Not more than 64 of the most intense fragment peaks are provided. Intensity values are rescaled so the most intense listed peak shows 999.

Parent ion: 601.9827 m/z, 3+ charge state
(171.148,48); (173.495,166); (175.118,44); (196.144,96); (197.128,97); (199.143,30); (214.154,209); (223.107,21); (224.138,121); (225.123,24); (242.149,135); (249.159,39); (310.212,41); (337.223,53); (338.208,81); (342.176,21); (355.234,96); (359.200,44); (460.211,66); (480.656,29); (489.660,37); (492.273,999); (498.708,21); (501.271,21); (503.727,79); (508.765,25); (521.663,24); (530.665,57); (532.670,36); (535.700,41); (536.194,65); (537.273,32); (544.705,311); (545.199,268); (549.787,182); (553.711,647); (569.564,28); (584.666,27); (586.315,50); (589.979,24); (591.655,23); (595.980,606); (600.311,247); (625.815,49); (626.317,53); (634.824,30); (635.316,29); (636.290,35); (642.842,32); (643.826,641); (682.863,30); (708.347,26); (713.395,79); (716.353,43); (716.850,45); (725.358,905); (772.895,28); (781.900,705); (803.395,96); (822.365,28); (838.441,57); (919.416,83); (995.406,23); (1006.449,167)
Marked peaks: 175.118 is y1 +R, 359.200 is y3 +PS, 713.395 is y7, 492.273 is y9++ +NR, 549.787 is y10++ +N[Deamidated], 600.311 is y11++ +T, 643.826 is y12++ +S, 725.358 is y13++ +Y, 781.900 is y14++ +I, 838.441 is y15++ +L, 242.149 is b2 +QL, 355.234 is b3 +I, 342.176 is y3-NH3, 634.824 is y12-H2O++, 635.316 is y12-NH3++, 716.353 is y13-H2O++, 716.850 is y13-NH3++, 772.895 is y14-H2O++, 224.138 is b2-H2O, 225.123 is b2-NH3, 337.223 is b3-H2O, 338.208 is b3-NH3, 501.271 is b4-NH3, 803.395 is b7-H2O, 537.273 is b9-H2O++, 214.154 is a2, 595.980 is parent-H2O+++, 197.128 is int(VP)
Leading candidate: QLIYSTN[Deamidated]NRPTGVPSR (confident)
Modified residues: deamidation on N7
Monoisotopic mass: 1802.9275 Da
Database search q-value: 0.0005
Measured neutral mass: 1802.926 Da
Residues the ladder does not order: N8-R9, P10-V13, P14-S15

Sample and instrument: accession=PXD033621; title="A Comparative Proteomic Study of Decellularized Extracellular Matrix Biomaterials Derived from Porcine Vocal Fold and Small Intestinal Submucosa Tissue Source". Sample species: Sus scrofa. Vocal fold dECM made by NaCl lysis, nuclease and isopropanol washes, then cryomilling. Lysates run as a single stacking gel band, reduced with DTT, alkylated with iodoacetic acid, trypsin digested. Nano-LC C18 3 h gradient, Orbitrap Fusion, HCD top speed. Protease for the digest: trypsin. The mass spectrometer was Orbitrap Fusion.